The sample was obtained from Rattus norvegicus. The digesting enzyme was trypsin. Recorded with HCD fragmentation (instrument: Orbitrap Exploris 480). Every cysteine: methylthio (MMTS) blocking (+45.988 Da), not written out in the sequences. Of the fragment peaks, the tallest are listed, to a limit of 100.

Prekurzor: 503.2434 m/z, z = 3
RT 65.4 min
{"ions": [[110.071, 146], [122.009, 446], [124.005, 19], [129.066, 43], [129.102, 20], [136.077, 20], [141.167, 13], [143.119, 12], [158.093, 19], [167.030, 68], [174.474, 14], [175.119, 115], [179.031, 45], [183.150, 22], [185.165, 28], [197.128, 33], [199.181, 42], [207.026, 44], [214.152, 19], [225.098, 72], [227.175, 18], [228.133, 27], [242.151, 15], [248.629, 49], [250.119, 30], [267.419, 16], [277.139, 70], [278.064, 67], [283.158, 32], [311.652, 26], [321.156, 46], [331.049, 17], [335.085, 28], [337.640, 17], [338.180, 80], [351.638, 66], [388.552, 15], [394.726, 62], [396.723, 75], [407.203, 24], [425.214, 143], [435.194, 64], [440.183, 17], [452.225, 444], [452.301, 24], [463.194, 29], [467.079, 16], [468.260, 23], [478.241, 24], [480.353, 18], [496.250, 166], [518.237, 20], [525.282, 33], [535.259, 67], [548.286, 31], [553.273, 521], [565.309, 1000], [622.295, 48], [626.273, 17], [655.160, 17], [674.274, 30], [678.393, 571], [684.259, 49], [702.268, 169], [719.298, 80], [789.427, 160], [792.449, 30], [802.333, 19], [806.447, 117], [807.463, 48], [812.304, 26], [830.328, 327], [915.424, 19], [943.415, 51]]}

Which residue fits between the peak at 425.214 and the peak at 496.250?
The interval measures 71.036 and matches alanine (A), residue mass 71.037.

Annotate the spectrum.
175.119 -> y1; 338.180 -> y2; 452.225 -> y3; 565.309 -> y4; 283.158 -> y4(2+); 678.393 -> y5; 806.447 -> y6; 225.098 -> b2; 425.214 -> b4; 496.250 -> b5; 248.629 -> b5(2+); 553.273 -> b6; 277.139 -> b6(2+); 702.268 -> b7; 351.638 -> b7(2+); 830.328 -> b8; 943.415 -> b9; 158.093 -> y1-NH3; 321.156 -> y2-NH3; 435.194 -> y3-NH3; 548.286 -> y4-NH3; 789.427 -> y6-NH3; 407.203 -> b4-H2O; 478.241 -> b5-H2O; 535.259 -> b6-H2O; 684.259 -> b7-H2O; 674.274 -> a7; 802.333 -> a8; 129.066 -> internal AG; 179.031 -> internal GC-CO; 199.181 -> internal II-CO; 207.026 -> internal GC; 227.175 -> internal II; 228.133 -> internal IN; 242.151 -> internal QI; 278.064 -> internal CQ; 335.085 -> internal GCQ; 110.071 -> immonium H; 136.077 -> immonium Y

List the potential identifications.
HSSLAGCQIINYR - 99%

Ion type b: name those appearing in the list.
b2, b4, b5, b6, b7, b8 and b9.